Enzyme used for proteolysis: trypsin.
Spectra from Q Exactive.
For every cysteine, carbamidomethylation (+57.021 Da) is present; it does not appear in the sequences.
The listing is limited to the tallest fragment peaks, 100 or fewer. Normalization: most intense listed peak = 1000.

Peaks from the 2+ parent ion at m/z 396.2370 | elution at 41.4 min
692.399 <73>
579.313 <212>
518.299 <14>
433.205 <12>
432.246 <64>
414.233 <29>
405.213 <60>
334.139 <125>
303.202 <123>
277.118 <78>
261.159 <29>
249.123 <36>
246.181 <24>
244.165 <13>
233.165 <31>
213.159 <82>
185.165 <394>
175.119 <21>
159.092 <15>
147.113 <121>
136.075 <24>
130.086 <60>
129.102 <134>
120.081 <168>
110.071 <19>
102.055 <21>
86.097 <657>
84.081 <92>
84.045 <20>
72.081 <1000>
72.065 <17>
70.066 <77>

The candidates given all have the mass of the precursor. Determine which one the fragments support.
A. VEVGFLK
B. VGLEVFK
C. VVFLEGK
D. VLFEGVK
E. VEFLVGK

D
Tally of matched b and y ions: 2 for A, 2 for B, 2 for C, 7 for D and 3 for E.

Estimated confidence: 99%
Assigned peaks: 147.113 [y1], 246.181 [y2], 303.202 [y3], 432.246 [y4], 579.313 [y5], 692.399 [y6], 213.159 [b2], 129.102 [y1-H2O], 130.086 [y1-NH3], 414.233 [y4-H2O], 185.165 [a2], 233.165 [internal LF-CO], 249.123 [internal FE-CO], 261.159 [internal LF], 277.118 [internal FE], 334.139 [internal FEG], 433.205 [internal FEGV], 72.081 [imm. V], 84.045 [imm. E-H2O], 84.081 [imm. K-NH3], 86.097 [imm. L/I], 102.055 [imm. E], 120.081 [imm. F]